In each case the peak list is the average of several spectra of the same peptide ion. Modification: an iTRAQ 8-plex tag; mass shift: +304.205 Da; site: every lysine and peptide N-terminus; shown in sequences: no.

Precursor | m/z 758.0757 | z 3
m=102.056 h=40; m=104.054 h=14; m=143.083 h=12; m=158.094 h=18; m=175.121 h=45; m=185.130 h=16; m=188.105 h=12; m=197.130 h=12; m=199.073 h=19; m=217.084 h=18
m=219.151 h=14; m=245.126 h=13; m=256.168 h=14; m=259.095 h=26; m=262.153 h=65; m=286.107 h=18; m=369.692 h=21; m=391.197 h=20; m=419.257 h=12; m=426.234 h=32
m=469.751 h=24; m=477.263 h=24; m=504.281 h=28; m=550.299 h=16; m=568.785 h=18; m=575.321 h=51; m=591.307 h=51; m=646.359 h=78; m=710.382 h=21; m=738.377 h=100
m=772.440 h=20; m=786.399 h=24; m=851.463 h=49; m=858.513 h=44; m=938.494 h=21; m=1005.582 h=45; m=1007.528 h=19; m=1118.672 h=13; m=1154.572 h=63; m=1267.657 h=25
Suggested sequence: GDNFISSELFVLAALESR
Confidence: confident
Mods: only the fixed ones
Chemical formula: C95[13C]7H162N25[15N]O32
Calculated monoisotopic mass: 2271.2054 Da
Bond coverage: 14 of 17
Taxon: Escherichia coli
Order taken from the database: G1-D2, S7-E8, V11-L12
Peak identities: 102.056 imm E, 143.083 int(AA), 158.094 y1-NH3, 175.121 y1, 185.130 int(LA), 199.073 int(SE-H2O), 217.084 int(SE), 245.126 y2-NH3, 256.168 int(LAA), 262.153 y2, 391.197 y3, 477.263 b2, 504.281 y4, 575.321 y5, 591.307 b3, 646.359 y6, 710.382 a4, 738.377 b4, 851.463 b5, 858.513 y8, 938.494 b6, 1005.582 y9, 1007.528 b7-H2O, 1118.672 y10, 1154.572 b8, 1267.657 b9

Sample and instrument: The sample originates from Escherichia coli. Fragment ions were generated by HCD.